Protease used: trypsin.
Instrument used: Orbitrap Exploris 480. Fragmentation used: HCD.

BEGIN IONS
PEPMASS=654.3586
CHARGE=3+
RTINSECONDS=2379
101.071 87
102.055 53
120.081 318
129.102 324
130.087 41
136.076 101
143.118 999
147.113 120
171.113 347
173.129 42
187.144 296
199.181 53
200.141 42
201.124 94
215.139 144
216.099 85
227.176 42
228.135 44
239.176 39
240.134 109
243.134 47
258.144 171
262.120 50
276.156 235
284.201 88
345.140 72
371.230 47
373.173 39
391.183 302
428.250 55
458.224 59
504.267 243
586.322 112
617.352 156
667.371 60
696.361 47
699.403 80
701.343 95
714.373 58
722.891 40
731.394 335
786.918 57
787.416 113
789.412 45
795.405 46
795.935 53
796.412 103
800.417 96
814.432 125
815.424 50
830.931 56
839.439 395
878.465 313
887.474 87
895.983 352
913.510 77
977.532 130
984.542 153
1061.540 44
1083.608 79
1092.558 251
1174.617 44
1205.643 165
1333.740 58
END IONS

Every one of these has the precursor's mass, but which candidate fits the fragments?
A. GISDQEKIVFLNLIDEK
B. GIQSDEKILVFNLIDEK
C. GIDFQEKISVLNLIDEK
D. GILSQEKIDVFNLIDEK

Best fit: D
Per candidate, the matched b and y ions number 10 for A, 12 for B, 8 for C and 19 for D.

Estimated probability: 0.99
Fragment ions: imm. Q (101.071); imm. E (102.055); imm. F (120.081); y1-18 (129.102); y1-17 (130.087); a2 (143.118); y1 (147.113); b2 (171.113); internal LS-28 (173.129); internal IL-28 (199.181); internal NL-28 (200.141); internal LS (201.124); internal SQ (216.099); internal IL (227.176); internal NL (228.135); y2-18 (258.144); internal FN (262.120); y2 (276.156); b3 (284.201); internal SQE (345.140); b4 (371.230); y3-18 (373.173); y3 (391.183); internal LSQE (458.224); y4 (504.267); y5 (617.352); y11^2 (667.371); y6-17 (714.373); y12-18^2 (722.891); y6 (731.394); y13-18^2 (786.918); y13-17^2 (787.416); y14-17^2 (830.931); y14^2 (839.439); y7 (878.465); y15-17^2 (887.474); y15^2 (895.983); y8 (977.532); b9 (984.542); b10 (1083.608); y9 (1092.558); y10 (1205.643); y11 (1333.740)